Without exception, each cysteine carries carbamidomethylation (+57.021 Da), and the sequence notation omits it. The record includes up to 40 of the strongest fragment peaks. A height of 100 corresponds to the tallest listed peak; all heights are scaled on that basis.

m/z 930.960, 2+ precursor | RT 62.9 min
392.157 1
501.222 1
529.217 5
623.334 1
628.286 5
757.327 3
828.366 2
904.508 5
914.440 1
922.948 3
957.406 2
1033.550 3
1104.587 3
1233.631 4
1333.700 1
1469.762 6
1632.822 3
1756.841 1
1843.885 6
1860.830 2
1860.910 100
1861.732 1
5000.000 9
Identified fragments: y5+ 623.334, y8+ 904.508, y9+ 1033.550, y10+ 1104.587, y11+ 1233.631, y13+ 1469.762, y14+ 1632.822, b3+ 392.157, b4+ 529.217, b5+ 628.286, b6+ 757.327, b7+ 828.366, b8+ 957.406, a4+ 501.222, precursor+ 1860.910
Best hit: NNYHVEAEPALAFVMR (secure)
Modifications: none
Theoretical neutral mass: 1859.8989 Da
Intensity explained: 86%
Order taken from the database: P9-L11, A12-R16

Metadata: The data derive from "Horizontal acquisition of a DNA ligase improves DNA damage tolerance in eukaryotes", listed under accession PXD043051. Biological source: Adineta vaga. The sample: material: whole animal soluble protein extract. The digest was prepared with trypsin. Spectra were acquired on timsTOF Pro.